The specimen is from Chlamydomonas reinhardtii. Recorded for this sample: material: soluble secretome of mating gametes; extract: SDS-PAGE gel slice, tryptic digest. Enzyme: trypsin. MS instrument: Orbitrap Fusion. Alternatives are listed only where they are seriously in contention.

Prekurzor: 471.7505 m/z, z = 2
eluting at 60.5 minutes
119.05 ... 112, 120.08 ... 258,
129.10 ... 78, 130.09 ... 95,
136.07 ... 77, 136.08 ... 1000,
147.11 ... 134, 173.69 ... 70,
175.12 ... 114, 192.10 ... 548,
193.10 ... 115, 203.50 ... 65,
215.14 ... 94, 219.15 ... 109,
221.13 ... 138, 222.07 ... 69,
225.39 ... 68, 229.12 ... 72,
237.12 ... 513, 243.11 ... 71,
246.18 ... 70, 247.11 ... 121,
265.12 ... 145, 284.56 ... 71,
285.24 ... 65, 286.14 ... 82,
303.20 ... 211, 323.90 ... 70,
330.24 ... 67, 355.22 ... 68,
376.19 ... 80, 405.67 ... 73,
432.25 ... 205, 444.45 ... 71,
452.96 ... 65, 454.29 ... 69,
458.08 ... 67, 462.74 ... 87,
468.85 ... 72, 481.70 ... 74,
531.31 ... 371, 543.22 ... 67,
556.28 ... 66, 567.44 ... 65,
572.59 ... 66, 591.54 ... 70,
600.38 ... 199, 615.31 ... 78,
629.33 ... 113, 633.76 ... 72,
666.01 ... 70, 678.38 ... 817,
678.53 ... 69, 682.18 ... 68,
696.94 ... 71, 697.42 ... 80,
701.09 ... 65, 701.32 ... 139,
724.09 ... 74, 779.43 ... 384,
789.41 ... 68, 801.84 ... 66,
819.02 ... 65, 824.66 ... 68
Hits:
1. YTFVEGVK (0.99)
Precursor mass error: +0.7 ppm
Cleavages seen: 7 of 7
Neutral mass: 941.486 Da
Residues the ladder does not order: none
Ion assignments:
120.08 → imm(F)
129.10 → y1-H2O+
130.09 → y1-NH3+
136.08 → imm(Y)
147.11 → y1+
229.12 → internal-VE
237.12 → a2+
246.18 → y2+
247.11 → b2-H2O+
265.12 → b2+
286.14 → internal-VEG
303.20 → y3+
376.19 → internal-FVE
432.25 → y4+
462.74 → prec-H2O++
531.31 → y5+
678.38 → y6+
779.43 → y7+